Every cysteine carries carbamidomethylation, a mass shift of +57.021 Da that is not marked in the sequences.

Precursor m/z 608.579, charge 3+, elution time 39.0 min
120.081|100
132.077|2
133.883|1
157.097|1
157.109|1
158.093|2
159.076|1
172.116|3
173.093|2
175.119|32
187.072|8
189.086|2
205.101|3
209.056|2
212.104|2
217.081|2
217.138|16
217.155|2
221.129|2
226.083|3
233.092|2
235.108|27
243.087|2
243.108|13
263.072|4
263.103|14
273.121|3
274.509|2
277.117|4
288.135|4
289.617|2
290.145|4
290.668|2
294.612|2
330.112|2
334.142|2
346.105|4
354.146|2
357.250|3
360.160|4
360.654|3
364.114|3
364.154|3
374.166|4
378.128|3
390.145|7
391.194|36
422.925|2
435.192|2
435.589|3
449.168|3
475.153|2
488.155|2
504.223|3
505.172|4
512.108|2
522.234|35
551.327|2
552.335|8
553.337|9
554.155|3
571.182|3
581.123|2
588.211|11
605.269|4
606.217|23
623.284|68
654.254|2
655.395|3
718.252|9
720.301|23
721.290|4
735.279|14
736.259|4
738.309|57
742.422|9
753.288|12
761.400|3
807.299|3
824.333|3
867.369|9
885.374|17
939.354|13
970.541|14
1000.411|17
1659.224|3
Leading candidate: NQM[Oxidation]DTFADFDTMTDR [99%]
Modifications: oxidation on M3; Molecular formula: C74H110N20O30S2; Bonds covered: 13 of 14; Taxon: Homo sapiens; Neutral mass: 1822.715 Da
Peak labels: 120.081 -> Imm-F, 623.284 -> y5, 738.309 -> y6, 391.194 -> y3, 522.234 -> y4, 175.119 -> y1, 235.108 -> internal DF-CO, 606.217 -> b5, 720.301 -> y6-H2O, 1000.411 -> y8, 885.374 -> y7, 263.103 -> internal DF, 735.279 -> b6-H2O, 243.108 -> b2, 939.354 -> b8, 753.288 -> b6, 588.211 -> b5-H2O, 867.369 -> y7-H2O, 187.072 -> internal AD, 390.145 -> b3, 374.166 -> y3-NH3, 505.172 -> b4, 605.269 -> y5-H2O, 263.072 -> internal M[Oxidation]D, 721.290 -> y6-NH3, 736.259 -> b6-NH3, 290.145 -> y2, 504.223 -> y4-H2O, 807.299 -> b7-NH3, 824.333 -> b7, 378.128 -> internal DFD, 273.121 -> y2-NH3, 226.083 -> b2-NH3, 364.154 -> internal DTF, 449.168 -> internal ADFD, 360.654 -> y6-H2O 2+, 158.093 -> y1-NH3, 334.142 -> internal FAD, 217.081 -> internal DT, 189.086 -> internal DT-CO, 159.076 -> internal AD-CO, 157.109 -> y1-H2O

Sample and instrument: Origin (species): Homo sapiens. Proteolytic enzyme: trypsin. MS/MS fragmentation: HCD.